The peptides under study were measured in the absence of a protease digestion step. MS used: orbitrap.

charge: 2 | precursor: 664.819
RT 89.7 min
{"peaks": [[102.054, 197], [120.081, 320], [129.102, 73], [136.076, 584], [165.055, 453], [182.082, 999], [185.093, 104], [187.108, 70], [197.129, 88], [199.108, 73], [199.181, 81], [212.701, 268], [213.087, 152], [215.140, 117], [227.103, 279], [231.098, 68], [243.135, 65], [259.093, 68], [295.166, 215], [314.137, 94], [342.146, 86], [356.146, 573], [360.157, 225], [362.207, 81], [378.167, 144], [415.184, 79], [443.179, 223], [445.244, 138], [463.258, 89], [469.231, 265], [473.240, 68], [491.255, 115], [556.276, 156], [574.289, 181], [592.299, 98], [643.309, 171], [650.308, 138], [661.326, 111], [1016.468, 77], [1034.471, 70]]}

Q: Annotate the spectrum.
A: 182.082 is y1; 136.076 is Y immonium; 356.146 is internal PEE; 120.081 is F immonium; 227.103 is internal PE; 469.231 is internal PEEL; 360.157 is b3-H2O; 443.179 is internal SPEE; 295.166 is y2; 102.054 is a1; 574.289 is b5-H2O; 213.087 is b2-H2O; 378.167 is b3; 650.308 is y5; 215.140 is internal LT; 491.255 is b4; 661.326 is b6-H2O; 185.093 is internal SP; 592.299 is b5; 314.137 is internal SPE; 463.258 is a4; 197.129 is internal LT-H2O; 362.207 is internal TFL; 415.184 is internal TSPE; 1016.468 is b9-H2O; 199.108 is internal PE-CO; 1034.471 is b9; 259.093 is internal EE; 473.240 is b4-H2O; 231.098 is b2; 243.135 is internal EL

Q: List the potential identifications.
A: ETFLTSPEELY
Chance of being right: 99%

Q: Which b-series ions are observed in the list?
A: b2, b3, b4, b5 and b9.

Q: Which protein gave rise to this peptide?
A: Activator of 90 kDa heat shock protein ATPase homolog 1 (AHSA1, O95433), residues 213 to 223.

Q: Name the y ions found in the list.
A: y1, y2 and y5.

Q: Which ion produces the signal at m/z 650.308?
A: The peak at m/z 650.308 is y5: the last 5 residues (PEELY), charge 1+.